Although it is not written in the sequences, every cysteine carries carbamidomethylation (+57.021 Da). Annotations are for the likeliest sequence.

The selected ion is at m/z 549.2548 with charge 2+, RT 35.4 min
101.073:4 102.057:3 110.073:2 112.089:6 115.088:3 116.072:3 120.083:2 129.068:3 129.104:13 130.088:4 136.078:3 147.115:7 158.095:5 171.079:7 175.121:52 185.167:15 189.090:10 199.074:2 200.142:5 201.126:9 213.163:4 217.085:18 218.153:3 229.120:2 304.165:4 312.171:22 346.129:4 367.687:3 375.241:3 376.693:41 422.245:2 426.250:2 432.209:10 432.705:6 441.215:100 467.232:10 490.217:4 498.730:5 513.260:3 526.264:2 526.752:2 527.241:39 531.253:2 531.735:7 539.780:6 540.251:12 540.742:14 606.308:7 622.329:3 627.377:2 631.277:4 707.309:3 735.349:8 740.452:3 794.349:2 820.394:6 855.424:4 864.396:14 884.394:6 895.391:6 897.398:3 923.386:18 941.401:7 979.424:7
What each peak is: y1 (175.121), y2 (304.165), y3 (467.232), y4^2 (312.171), y5^2 (376.693), y6^2 (441.215), y7^2 (498.730), b2 (217.085), b3 (346.129), b5 (631.277), b6 (794.349), b7 (923.386), y1-NH3 (158.095), y4-NH3 (606.308), y5-NH3 (735.349), y5-H2O^2 (367.687), y6-NH3 (864.396), y6-H2O^2 (432.209), y6-NH3^2 (432.705), y7-NH3 (979.424), y7-NH3^2 (490.217), b2-H2O (199.074), a2 (189.090), a7 (895.391), parent-H2O^2 (540.251), parent-NH3^2 (540.742), immonium E (102.057), immonium R-NH3 (112.089), immonium Y (136.078)
Leading candidate: TDEERYER
Certainty: 99%
Chemical formula: C44H68N14O19
Monoisotopic mass: 1096.4785 Da
Observed mass: 1096.495 Da
Termini: one end was not made by the enzyme

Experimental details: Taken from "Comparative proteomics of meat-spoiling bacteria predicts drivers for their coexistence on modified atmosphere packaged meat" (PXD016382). Digestion enzyme: trypsin. Tandem mass spectra were obtained on Q Exactive HF-X by means of HCD fragmentation.